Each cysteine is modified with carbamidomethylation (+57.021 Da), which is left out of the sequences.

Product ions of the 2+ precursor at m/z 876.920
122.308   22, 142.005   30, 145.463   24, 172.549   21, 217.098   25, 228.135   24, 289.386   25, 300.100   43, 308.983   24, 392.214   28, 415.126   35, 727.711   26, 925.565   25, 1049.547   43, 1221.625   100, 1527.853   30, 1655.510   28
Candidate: EGMDVTAIENTVTTGSK, toss-up
Assignments: 392.214 (y4), 1049.547 (y10), 1221.625 (y12), 300.100 (b3-18), 415.126 (b4-18)

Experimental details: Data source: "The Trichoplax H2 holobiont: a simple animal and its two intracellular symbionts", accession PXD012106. Source species: Trichoplax sp. H2. Experimental condition: material: whole animals. Proteolytic enzyme: trypsin. The spectra come from Q Exactive, and fragmentation was by HCD.